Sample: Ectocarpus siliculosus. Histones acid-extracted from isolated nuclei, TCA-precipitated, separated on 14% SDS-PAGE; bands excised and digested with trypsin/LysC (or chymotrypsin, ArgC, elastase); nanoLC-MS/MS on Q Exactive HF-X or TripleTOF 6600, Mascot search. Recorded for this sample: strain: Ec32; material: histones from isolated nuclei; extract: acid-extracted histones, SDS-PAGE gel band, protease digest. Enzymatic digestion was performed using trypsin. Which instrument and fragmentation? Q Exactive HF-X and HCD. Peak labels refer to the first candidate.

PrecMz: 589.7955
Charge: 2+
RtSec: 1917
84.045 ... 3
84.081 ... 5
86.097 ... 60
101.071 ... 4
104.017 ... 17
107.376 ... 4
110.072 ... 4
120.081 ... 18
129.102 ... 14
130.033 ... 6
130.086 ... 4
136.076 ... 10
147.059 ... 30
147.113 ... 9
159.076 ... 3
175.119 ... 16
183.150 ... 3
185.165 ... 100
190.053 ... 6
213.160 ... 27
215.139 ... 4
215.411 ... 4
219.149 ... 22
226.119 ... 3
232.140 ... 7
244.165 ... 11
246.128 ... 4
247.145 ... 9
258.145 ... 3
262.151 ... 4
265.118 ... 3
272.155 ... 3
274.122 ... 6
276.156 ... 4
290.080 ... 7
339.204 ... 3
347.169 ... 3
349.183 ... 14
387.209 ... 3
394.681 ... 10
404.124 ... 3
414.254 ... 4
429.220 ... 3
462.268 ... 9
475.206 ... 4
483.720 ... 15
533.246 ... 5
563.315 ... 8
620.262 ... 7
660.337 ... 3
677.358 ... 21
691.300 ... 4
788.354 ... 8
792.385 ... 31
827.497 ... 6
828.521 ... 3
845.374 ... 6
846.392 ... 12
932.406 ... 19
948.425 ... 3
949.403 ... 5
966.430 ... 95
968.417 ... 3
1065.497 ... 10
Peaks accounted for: 185.165 a2+; 966.430 y8+; 86.097 imm(L/I); 792.385 y7+; 213.160 b2+; 677.358 y6+; 175.119 y1+; 483.720 y8++; 349.183 y3+; 1065.497 y9+; 462.268 y4+; 563.315 y5+; 290.080 internal C[+71.0371]D; 274.122 internal VC[+71.0371]; 949.403 y8-NH3+; 246.128 internal VC[+71.0371]-CO; 262.151 y2+; 475.206 y8-NH3++; 215.139 internal TL; 387.209 b3+; 404.124 internal C[+71.0371]DN; 948.425 y8-H2O+; 660.337 y6-NH3+
Possible identities:
  IVC[+71.0371]DNTLSSR [90%]
Elemental formula: C47H83N15O18S | Theoretical neutral mass: 1177.5761 Da | Explained intensity: 60% | Cleavages seen: 9 of 9 | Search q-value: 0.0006 | Taxon: Ectocarpus siliculosus | Precursor neutral mass: 1177.576 Da | Residues the ladder does not order: none